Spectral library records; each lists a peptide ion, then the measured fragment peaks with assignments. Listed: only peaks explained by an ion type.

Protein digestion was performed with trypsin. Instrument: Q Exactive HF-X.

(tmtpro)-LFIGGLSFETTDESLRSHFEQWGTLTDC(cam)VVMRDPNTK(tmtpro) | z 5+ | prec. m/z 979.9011
120.081	27% immonium F
159.092	5% immonium W
207.113	10% SF-CO internal
235.108	5% SF internal
277.119	6% FE internal
305.214	8% intact tag
390.305	4% a1
418.299	29% b1
451.320	21% y1
565.368	38% b2
678.452	37% b3
735.473	30% b4
763.464	40% y4
792.495	98% b5
877.585	7% a6
878.490	4% y5
905.579	48% b6
974.600	33% b7-H2O
976.497	4% precursor-NH3 5+
976.698	5% precursor-NH3 5+ iso1
992.612	36% b7
1121.669	4% b8-H2O
1139.680	4% b8
1142.560	5% y26 3+
1165.632	4% y7
1264.703	11% y8
1268.727	7% b9
1363.770	9% y9
1452.811	6% b11-H2O
1523.803	43% y10
1638.829	26% y11
1739.875	59% y12
1852.960	38% y13
1954.006	25% y14
1993.020	8% y15-H2O
2011.028	85% y15
2071.106	10% b16
2158.138	13% b17
2197.106	44% y16
2267.202	8% a18
2295.198	31% b18
2308.145	6% y17-NH3
2325.168	11% y17
2454.214	12% y18
2571.311	35% b20
2671.378	7% a21
2699.368	61% b21
2857.451	11% a22
2885.456	7% b22
2942.465	20% b23
3026.504	32% b24-NH3
3094.564	5% y23
3181.586	17% y24
3310.634	42% y25
3407.639	8% y26-H2O
3526.707	59% y27
3609.735	20% y28-H2O
3627.751	100% y28
3739.780	22% y29-NH3
3756.794	56% y29
3886.854	8% y30-NH3
3903.867	28% y30
3973.893	7% y31-NH3
3990.897	39% y31
Certainty: secure, 99%

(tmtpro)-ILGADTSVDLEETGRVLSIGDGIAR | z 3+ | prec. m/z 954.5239
175.119	4% y1
229.130	1% y2-NH3
305.214	2% intact tag
390.304	3% a1
416.262	20% y4
418.299	8% b1
531.383	3% b2
588.311	1% y6
588.405	1% b3
659.443	1% b4
774.468	3% b5
788.427	2% y8
901.518	1% y9
944.539	2% b7-H2O
1000.580	2% y10
1176.644	4% b9
1196.677	1% y12-NH3
1297.727	1% y13-NH3
1314.748	4% y13
1426.767	1% y14-NH3
1443.792	3% y14
1685.920	18% y16
2088.094	15% y20
2203.120	1% y21
2331.180	6% y23
2444.271	14% y24
2446.302	7% b21
2503.321	2% b22
2616.405	1% b23
2861.556	100% precursor
Certainty: secure, 99%

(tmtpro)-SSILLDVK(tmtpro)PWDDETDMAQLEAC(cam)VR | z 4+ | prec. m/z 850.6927
175.119	7% y1
200.103	2% AQ internal
229.118	2% LD internal
245.076	1% DE internal
256.144	3% PW-CO internal
274.188	2% y2
284.140	5% PW internal
305.214	9% intact tag
331.143	1% MAQ internal
342.202	1% LLD internal
392.246	1% b1
399.166	5% PWD internal
417.193	1% y3-NH3
434.218	4% y3
451.284	1% a2
461.268	1% b2-H2O
479.278	7% b2
505.255	15% y4
514.193	5% PWDD internal
532.379	2% VK(tmtpro) internal
564.368	2% a3
574.352	3% b3-H2O
592.363	17% b3
634.298	22% y5
643.236	2% PWDDE internal
647.405	7% DVK(tmtpro) internal
705.447	17% b4
747.382	22% y6
760.488	1% LDVK(tmtpro) internal
818.530	3% b5
857.430	4% y7-H2O
858.417	4% y7-NH3
875.441	15% y7
933.559	17% b6
946.479	13% y8
1032.629	6% b7
1077.520	7% y9
1192.542	3% y10
1293.599	2% y11
1422.629	2% y12
1436.935	16% a8
1446.917	3% b8-H2O
1464.929	100% b8
1863.094	3% b11
1935.823	8% y16
2323.235	13% b15
Certainty: secure, 99%

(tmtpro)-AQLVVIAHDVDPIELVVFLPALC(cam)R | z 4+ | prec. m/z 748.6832
120.081	3% immonium F
169.097	2% PA internal
175.119	3% y1
183.149	2% PI-CO internal
211.144	1% PI internal
215.139	1% IE-CO internal
219.149	1% VF-CO internal
243.134	2% IE internal
247.144	2% VF internal
282.181	3% LPA internal
318.123	3% y2-NH3
340.187	5% PIE internal
376.251	1% b1
431.208	1% y3-NH3
453.270	1% PIEL internal
467.188	2% HDVD internal
504.310	1% b2
519.271	3% y4
599.297	6% y5-NH3
616.324	56% y5
617.395	3% b3
716.464	7% b4
729.407	10% y6
815.531	6% b5
876.476	33% y7
928.617	5% b6
975.545	24% y8
999.653	5% b7
1074.612	4% y9
1136.711	3% b8
1251.740	16% b9
1322.813	2% a10
1350.806	14% b10
1447.824	3% b11-H2O
1465.835	100% b11
1562.888	32% b12
1647.975	7% a13
1675.973	28% b13
1777.019	6% a14
1805.016	93% b14
1918.097	23% b15
2017.167	6% b16
Certainty: secure, 99%

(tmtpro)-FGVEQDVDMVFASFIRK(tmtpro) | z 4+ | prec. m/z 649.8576
120.081	3% immonium F
187.108	6% DV-CO internal
215.103	5% DV internal
216.098	1% QD-CO internal
219.080	4% DM-CO internal
240.098	14% EQ-H2O internal
244.093	11% QD internal
247.075	5% DM internal
258.109	3% EQ internal
305.215	5% intact tag
330.130	6% DVD internal
346.143	5% VDM internal
355.125	13% EQD-H2O internal
373.136	5% EQD internal
424.288	4% a1
451.320	5% y1
452.283	18% b1
458.189	2% QDVD internal
461.170	1% DVDM internal
509.305	61% b2
580.379	24% a3
590.395	4% y2-NH3
608.373	96% b3
703.479	3% y3-NH3
709.421	5% a4
720.505	2% y3
737.416	55% b4
850.549	2% y4-NH3
865.473	7% b5
867.575	4% y4
937.580	3% y5-NH3
954.607	8% y5
962.491	3% b6-H2O
963.477	3% b6-NH3
980.502	40% b6
1008.617	2% y6-NH3
1025.644	16% y6
1079.570	2% b7
1155.688	3% y7-NH3
1172.713	69% y7
1177.577	2% b8-NH3
1194.598	10% b8
1271.781	44% y8
1402.821	43% y9
1499.834	4% y10-H2O
1517.848	100% y10
1616.918	25% y11
1713.932	2% y12-H2O
1731.945	25% y12
1841.993	3% y13-H2O
1842.978	5% y13-NH3
1860.005	4% y13
Certainty: secure, 99%